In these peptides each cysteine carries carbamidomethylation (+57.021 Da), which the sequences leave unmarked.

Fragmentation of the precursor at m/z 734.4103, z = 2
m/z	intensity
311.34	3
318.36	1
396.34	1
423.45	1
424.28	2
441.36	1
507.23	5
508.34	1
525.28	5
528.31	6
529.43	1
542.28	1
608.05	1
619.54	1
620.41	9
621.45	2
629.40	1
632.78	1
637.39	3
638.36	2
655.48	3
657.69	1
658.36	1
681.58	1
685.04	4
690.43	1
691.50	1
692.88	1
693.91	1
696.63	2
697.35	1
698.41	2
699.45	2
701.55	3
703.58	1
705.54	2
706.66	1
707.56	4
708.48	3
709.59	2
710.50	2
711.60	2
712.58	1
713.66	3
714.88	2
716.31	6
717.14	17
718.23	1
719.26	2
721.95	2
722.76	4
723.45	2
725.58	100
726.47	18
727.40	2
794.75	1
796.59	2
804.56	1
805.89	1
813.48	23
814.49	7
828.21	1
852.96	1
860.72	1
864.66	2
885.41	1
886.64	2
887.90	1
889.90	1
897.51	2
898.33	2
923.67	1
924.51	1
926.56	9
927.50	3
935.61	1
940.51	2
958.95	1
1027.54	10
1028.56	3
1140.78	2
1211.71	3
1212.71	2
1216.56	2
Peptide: QQALTLSPTPINGK [very strong]
Modified residues: none | Elemental formula: C64H110N18O21 | Precursor mass error: -2.2 ppm | Bond coverage: 7 of 13 | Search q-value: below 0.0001 | Measured neutral mass: 1466.806 Da | Order not fixed by the main ion series: P8-T9, P10-K14
Fragment matches: 528.31 y5; 726.47 y7; 813.48 y8; 926.56 y9; 1027.54 y10; 1140.78 y11; 1211.71 y12; 655.48 b6; 525.28 b5-NH3; 637.39 b6-H2O; 725.58 precursor-H2O^2+; 529.43 y5 13C; 727.40 y7 13C; 814.49 y8 13C; 927.50 y9 13C; 1028.56 y10 13C; 1212.71 y12 13C

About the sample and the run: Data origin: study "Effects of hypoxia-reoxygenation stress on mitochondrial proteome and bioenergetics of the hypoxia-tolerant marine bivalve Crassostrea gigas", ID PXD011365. Sample species: Magallana gigas. Sample details: material: gill mitochondria; extract: phosphoprotein-enriched mitochondrial proteins. Cleaved with trypsin. MS2 resolution: low (0.5 m/z tolerance).